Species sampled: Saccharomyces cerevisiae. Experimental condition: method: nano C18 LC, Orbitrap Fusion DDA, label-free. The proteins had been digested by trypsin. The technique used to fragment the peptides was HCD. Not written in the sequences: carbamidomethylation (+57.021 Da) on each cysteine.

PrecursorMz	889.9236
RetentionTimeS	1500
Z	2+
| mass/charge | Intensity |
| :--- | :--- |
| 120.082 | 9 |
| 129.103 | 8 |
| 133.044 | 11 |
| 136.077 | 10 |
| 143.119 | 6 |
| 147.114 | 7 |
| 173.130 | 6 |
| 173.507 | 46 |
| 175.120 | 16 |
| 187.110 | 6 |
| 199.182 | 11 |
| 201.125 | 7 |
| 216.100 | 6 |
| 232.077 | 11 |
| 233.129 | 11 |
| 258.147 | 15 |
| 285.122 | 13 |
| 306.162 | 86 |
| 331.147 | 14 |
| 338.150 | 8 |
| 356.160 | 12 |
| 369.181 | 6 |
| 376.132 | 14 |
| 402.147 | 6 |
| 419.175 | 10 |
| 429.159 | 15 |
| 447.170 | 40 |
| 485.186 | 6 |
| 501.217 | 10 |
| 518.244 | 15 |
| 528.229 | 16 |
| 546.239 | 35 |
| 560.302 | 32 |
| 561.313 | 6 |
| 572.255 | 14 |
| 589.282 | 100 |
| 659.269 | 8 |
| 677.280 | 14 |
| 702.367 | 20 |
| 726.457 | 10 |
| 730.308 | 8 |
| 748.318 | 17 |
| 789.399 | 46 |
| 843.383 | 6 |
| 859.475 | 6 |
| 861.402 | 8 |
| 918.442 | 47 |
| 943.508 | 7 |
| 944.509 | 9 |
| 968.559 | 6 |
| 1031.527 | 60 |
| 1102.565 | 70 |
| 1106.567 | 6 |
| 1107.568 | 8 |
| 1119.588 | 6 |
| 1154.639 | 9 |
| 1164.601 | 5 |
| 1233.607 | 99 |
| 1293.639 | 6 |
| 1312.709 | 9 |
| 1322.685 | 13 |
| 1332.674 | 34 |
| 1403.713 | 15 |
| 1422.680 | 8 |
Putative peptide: SGACAVMALESIPADMR
Confidence: 98%
Modified residues: only the fixed ones | Formula: C72H123N21O25S3 | Monoisotopic mass: 1777.8161 Da | Share of listed intensity explained: 72% | Protein match: Pyridoxal 5'-phosphate synthase subunit SNZ1 (SNZ1, Q03148) | Residues: 36-52
Assigned peaks: {"133.044": "immonium C(cam)", "173.130": "int SI-CO", "175.120": "y1", "201.125": "int SI", "216.100": "b3", "232.077": "int AC", "306.162": "y2", "331.147": "int CAV", "376.132": "b4", "419.175": "a5", "429.159": "b5-H2O", "447.170": "b5", "518.244": "a6", "528.229": "b6-H2O", "546.239": "b6", "572.255": "y5-NH3", "589.282": "y5", "659.269": "b7-H2O", "677.280": "b7", "702.367": "y6", "730.308": "b8-H2O", "748.318": "b8", "789.399": "y7", "861.402": "b9", "918.442": "y8", "1031.527": "y9", "1102.565": "y10", "1233.607": "y11", "1332.674": "y12", "1403.713": "y13"}